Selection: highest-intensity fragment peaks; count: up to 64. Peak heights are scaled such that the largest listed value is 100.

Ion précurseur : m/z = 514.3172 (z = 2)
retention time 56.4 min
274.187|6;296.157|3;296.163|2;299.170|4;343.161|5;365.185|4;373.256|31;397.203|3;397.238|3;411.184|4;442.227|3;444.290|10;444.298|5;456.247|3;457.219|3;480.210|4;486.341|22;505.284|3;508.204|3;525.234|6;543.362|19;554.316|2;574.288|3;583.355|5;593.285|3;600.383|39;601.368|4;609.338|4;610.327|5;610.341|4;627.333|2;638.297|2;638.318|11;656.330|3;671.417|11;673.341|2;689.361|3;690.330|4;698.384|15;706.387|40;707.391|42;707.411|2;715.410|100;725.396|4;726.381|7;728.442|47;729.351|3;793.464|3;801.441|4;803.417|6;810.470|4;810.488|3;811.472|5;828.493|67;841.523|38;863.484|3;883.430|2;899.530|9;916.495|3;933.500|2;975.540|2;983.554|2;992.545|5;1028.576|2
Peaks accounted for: 274.187 -> y2 | 373.256 -> y3 | 444.290 -> y4 | 543.362 -> y5 | 671.417 -> y6 | 728.442 -> y7 | 841.523 -> y8 | 299.170 -> internal LGQ
Best hit: SVLGQVAVVR (very high, 99%)
Modified residues: none | Chemical formula: C45H82N14O13 | Precursor error: +1.2 ppm | Bond coverage: 7 of 9 | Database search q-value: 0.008 | Neutral mass: 1026.620 Da | Residues whose order the peaks leave open: S1-V2, V9-R10

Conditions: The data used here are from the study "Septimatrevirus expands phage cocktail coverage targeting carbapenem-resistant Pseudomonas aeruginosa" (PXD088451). The peptides result from digestion with trypsin. Mass spectrometer used: timsTOF HT.